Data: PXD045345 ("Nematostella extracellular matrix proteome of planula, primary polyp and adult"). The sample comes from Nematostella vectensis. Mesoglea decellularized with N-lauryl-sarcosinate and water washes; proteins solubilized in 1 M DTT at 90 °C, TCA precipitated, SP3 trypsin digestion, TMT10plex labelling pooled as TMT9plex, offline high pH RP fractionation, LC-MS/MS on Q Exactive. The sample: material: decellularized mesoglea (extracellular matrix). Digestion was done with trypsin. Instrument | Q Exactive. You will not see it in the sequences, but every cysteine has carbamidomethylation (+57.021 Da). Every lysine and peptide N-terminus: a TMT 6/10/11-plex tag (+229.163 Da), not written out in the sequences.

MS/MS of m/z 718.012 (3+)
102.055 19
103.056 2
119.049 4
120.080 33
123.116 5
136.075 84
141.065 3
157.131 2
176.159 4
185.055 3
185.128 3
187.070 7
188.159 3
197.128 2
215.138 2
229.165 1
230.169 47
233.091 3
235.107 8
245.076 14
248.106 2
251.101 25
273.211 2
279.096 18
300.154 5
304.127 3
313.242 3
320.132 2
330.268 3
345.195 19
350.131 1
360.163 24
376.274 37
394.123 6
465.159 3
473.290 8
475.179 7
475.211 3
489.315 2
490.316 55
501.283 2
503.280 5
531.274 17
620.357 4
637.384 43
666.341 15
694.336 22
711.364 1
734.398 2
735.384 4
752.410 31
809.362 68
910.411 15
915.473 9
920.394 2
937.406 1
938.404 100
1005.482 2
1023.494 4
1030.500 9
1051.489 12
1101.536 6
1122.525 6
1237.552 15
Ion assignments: y1 +K (376.27); y2 +N (490.32); y3 +F (637.38); y4 +D (752.41); y5 +Y (915.47); y6 +D (1030.50); y7 +A (1101.54); b1 +D (345.20); b2 +W (531.27); b3 +Y (694.34); b4 +D (809.36); b5 +E (938.40); b6 +I (1051.49); b7 +A (1122.53); b8 +D (1237.55); y2-NH3 (473.29); y3-NH3 (620.36); y4-H2O (734.40); y4-NH3 (735.38); b5-H2O (920.39); a2 (503.28); a3 (666.34); a5 (910.41); a6 (1023.49); IA-CO internal (157.13); IA internal (185.13); AD internal (187.07); DE internal (245.08); YD-CO internal (251.10); YD internal (279.10); IAD internal (300.15); ADY internal (350.13); DYD internal (394.12); ADYD internal (465.16); immonium E (102.06); immonium F (120.08); immonium Y (136.08); cleaved tag (230.17)
Peptide: DWYDEIADYDFNK (confident, 99%)
PTMs: only the fixed ones
Elemental formula: C94[13C]8H140N18[15N]2O31
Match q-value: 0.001
Residues whose order the peaks leave open: none